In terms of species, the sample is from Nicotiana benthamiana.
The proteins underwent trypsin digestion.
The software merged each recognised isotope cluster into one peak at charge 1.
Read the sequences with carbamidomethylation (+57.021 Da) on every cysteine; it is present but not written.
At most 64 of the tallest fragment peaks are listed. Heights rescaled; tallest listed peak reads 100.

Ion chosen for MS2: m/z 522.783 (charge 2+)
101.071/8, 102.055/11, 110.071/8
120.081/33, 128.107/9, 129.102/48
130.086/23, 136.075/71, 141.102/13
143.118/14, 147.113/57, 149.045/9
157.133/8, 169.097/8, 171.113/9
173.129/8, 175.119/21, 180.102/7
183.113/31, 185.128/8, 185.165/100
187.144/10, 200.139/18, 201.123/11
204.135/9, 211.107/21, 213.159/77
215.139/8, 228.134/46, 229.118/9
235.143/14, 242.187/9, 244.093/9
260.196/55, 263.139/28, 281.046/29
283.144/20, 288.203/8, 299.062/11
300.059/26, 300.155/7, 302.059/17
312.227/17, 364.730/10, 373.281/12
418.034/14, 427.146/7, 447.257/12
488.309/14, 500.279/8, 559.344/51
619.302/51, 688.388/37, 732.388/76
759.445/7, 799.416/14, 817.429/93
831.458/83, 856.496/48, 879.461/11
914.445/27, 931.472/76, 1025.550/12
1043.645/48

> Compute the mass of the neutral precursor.
Result 1043.551 Da; calc: (m/z − 1.00728) × 2.

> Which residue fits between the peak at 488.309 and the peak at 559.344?
The observed gap, 71.035, agrees with the residue mass of alanine (A), 71.037.

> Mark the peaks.
y1 +K	147.113
y2 +L	260.196
y3 +L	373.281
y4 +D	488.309
y5 +A	559.344
y6 +E	688.388
y7 +E	817.429
y8 +N	931.472
b2 +LN	228.134
y1-H2O	129.102
y1-NH3	130.086
y2-H2O	242.187
y7-H2O	799.416
y8-NH3	914.445
b2-NH3	211.107
a2	200.139
internal ADL	300.155
immonium E	102.055

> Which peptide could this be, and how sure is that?
LNEEADLLK
Confidence in the match: secure

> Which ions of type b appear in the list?
b2.

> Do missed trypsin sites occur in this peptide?
The peptide contains none.

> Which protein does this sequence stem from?
WPP domain-interacting protein 1 (LOC107826547, A0A1S4D6P7, Nicotiana tabacum), residues 394 to 402.

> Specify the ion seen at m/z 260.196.
The peak at m/z 260.196 is y2: the last 2 residues (LK), charge 1+.